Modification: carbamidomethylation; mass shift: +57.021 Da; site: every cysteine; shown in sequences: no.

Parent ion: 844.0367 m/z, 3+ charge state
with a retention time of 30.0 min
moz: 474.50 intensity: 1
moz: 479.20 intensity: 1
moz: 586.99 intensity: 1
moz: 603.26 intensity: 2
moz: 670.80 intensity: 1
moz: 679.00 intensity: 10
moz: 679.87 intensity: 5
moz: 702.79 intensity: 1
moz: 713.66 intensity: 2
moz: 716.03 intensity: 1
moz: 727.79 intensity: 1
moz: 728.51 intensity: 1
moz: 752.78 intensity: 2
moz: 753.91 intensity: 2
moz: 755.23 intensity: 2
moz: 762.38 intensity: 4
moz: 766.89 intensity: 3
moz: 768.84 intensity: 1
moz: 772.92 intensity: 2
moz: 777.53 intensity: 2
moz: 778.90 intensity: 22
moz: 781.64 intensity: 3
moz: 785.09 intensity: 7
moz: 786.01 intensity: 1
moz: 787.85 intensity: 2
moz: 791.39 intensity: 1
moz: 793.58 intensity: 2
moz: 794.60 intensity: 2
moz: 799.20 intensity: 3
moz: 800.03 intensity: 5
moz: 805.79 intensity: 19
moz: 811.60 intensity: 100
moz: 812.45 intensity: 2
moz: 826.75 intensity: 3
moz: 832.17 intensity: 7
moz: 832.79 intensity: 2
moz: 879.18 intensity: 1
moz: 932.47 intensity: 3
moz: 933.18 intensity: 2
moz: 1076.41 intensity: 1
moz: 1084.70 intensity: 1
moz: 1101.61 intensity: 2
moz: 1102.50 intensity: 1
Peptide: LGTGGGGS[Phospho]PDKS[Phospho]PSAQELKEQGNR 65% / LGT[Phospho]GGGGSPDKS[Phospho]PSAQELKEQGNR 20% / another sequence or form 15%
The peaks do not settle the modification site.
Source protein: E3 ubiquitin-protein ligase CHIP (Stub1, Q9WUD1)
Protein's organism: Mus musculus
Precursor neutral mass: 2529.088 Da
What each peak is (first sequence): 679.00 = y12²⁺; 762.38 = y13²⁺; 932.47 = y16²⁺; 778.90 = b16²⁺; 777.53 = y14-H3PO4²⁺; 1076.41 = b12-H3PO4; 811.60 = prec-H3PO4³⁺

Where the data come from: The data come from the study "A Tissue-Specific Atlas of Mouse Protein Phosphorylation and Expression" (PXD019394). Taxon: Mus musculus. The sample: run type: fraction series; material: testis; extract: phosphopeptides, SCX-IMAC enrichment; fraction: 9. Enzyme: trypsin. Fragmentation was carried out by CID, with LTQ Orbitrap as the instrument. Fragments were measured at unit resolution, so match them within 0.5 m/z.